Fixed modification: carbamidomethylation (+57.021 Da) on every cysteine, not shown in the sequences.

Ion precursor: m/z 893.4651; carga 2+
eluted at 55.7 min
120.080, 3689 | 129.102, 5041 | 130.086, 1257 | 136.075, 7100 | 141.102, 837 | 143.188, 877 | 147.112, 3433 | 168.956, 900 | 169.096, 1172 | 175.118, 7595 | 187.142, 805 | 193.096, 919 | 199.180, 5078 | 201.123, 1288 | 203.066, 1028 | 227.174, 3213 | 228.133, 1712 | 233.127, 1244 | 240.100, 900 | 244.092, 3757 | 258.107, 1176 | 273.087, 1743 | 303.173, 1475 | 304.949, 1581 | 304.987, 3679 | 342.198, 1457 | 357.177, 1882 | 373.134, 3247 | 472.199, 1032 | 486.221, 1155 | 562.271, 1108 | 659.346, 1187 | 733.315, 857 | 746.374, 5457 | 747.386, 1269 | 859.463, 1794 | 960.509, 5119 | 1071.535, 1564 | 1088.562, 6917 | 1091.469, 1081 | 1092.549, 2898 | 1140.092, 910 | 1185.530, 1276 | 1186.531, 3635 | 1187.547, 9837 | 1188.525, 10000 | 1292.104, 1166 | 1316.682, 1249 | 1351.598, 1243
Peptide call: IIDQEVQTLSGGELQR
How sure: 99%
Modified residues: none | Molecular formula: C75H128N22O28 | Theoretical neutral mass: 1784.9268 Da | Error: -6.3 ppm | Share of listed intensity explained: 40% | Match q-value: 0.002 | Protein: ATP-binding cassette sub-family E member 1 (Abce1, P61222) | Organism: Mus musculus | Neutral mass: 1784.916 Da | Order taken from the database: E5-V6, G11-L14
Annotated peaks: y1 175.118, a2 199.180, b2 227.174, internal GGE 244.092, y2 303.173, b3 342.198, internal IDQ 357.177, internal DQE 373.134, internal DQEV 472.199, y6 659.346, y7 746.374, y8 859.463, y9 960.509, y10-NH3 1071.535, y10 1088.562, y12 1316.682

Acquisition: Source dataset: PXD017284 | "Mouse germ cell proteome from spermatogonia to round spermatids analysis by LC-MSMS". The sample was taken from Mus musculus. Experimental condition: material: male germ cells; fraction: fraction 1. The digesting enzyme was trypsin. Which instrument and fragmentation? Q Exactive HF and HCD.